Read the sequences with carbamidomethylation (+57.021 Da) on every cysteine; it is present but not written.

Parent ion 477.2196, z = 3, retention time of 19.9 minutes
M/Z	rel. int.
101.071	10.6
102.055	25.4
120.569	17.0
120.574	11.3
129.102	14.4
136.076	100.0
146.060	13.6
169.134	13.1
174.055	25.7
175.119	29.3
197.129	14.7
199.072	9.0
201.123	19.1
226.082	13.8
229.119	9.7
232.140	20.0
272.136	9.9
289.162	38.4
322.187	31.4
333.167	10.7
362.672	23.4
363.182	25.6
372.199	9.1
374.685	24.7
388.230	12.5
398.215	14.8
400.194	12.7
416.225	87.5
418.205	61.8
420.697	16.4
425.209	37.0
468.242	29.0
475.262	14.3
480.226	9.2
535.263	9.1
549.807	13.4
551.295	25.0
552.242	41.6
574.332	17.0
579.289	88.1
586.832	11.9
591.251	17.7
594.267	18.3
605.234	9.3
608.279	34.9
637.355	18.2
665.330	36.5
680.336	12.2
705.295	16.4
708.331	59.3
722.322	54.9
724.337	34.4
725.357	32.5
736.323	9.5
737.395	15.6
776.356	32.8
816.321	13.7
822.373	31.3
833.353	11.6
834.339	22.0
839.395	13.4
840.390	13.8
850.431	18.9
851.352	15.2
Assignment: RASTYENW[+3.9949]ENR
Conf.: 90%
Lower-ranked matches: -
PTMs: oxidation to kynurenine on W8
Theoretical neutral mass: 1428.6382 Da
Explained intensity: 49%
Bond coverage: 7 of 10
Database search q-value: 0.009
Stretches of unproven order: R1-T4
Ion assignments:
175.119: y1
289.162: y2
418.205: y3
608.279: y4
722.322: y5
416.225: b4
579.289: b5
708.331: b6
822.373: b7
272.136: y2-NH3
400.194: y3-H2O
591.251: y4-NH3
705.295: y5-NH3
833.353: y6-H2O
834.339: y6-NH3
398.215: b4-H2O
388.230: a4
551.295: a5
680.336: a6
102.055: imm. E
136.076: imm. Y

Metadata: The sample derives from Caenorhabditis elegans. Conditions of this sample: treatment: BS3 cross-linking; dose: 0.5 mM BS3; extract: in-gel trypsin digest of cross-linked bands. Protease: trypsin. The mass spectrometer was Orbitrap Ascend.